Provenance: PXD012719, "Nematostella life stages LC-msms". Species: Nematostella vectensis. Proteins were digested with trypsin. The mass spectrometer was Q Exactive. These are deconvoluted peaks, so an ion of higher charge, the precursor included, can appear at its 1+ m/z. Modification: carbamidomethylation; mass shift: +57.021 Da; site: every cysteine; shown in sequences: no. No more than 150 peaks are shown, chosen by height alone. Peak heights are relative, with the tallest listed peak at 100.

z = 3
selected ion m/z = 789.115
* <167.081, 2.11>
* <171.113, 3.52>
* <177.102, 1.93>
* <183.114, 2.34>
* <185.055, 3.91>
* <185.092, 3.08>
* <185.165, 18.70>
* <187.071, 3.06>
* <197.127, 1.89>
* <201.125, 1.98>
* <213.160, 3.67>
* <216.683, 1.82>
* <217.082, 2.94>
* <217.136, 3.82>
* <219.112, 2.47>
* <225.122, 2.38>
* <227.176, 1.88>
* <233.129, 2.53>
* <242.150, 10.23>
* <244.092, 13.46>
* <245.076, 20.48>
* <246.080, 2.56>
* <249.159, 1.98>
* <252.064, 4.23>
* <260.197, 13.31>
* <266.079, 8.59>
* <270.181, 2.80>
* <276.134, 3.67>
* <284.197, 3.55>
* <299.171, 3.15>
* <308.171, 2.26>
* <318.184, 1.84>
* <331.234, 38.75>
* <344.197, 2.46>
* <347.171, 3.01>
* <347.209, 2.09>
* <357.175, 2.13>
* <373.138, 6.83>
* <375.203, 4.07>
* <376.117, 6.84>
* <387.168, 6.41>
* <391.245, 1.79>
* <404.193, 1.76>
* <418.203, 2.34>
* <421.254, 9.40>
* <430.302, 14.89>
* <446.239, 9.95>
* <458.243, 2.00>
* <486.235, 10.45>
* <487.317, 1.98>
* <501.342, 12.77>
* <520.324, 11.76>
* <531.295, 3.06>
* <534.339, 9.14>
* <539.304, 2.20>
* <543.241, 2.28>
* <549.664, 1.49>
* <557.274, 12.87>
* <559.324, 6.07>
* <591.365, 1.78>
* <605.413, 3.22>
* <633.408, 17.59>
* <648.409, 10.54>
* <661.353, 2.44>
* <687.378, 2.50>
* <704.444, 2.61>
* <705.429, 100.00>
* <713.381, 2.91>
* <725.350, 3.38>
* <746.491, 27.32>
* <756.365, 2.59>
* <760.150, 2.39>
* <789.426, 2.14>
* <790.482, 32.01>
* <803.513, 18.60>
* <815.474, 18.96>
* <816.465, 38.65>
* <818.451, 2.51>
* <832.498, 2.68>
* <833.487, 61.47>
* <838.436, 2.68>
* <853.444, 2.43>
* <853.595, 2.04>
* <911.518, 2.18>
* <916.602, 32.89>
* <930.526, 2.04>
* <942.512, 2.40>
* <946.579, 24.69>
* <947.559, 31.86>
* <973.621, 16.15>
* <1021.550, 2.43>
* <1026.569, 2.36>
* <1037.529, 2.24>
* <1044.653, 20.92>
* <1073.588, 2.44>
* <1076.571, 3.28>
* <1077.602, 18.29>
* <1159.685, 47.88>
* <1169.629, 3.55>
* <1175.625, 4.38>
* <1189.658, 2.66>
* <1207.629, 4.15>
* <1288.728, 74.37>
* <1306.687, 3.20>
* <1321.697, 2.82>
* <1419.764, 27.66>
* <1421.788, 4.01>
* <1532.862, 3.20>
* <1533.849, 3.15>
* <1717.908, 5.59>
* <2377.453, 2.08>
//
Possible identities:
* VIGLHILGLGADEMLQGFAVAIK (0.99)
PTMs: none
Intensity explained: 74%
Bonds covered: 19 of 22
Protein match: Glutathione reductase (NEMVEDRAFT_v1g164144, A7RYC0)
Location: 409-431
Species: Nematostella vectensis
What each peak is: {"171.113": "internal-IG", "185.165": "a2", "187.071": "internal-AD", "213.160": "b2", "217.082": "internal-DE-CO", "219.112": "internal-FA", "227.176": "internal-IL", "242.150": "internal-LQ", "244.092": "internal-GAD", "245.076": "internal-DE", "246.080": "internal-DE iso1", "260.197": "y2", "270.181": "b3", "276.134": "internal-GFA", "284.197": "internal-IGL", "299.171": "internal-LQG", "308.171": "internal-GLH", "318.184": "internal-FAV", "331.234": "y3", "357.175": "internal-LGAD", "373.138": "internal-GADE", "375.203": "internal-GFAV", "376.117": "internal-DEM", "404.193": "internal-QGFA", "421.254": "internal-IGLH", "430.302": "y4", "446.239": "internal-LQGF", "487.317": "b10^2", "501.342": "y5", "520.324": "b5", "539.304": "y10^2", "605.413": "a6", "633.408": "b6", "648.409": "y6", "705.429": "y7", "746.491": "b7", "803.513": "b8", "816.465": "y8-NH3", "833.487": "y8", "916.602": "b9", "946.579": "y9", "973.621": "b10", "1044.653": "b11", "1077.602": "y10", "1159.685": "b12", "1288.728": "b13", "1419.764": "b14", "1532.862": "b15"}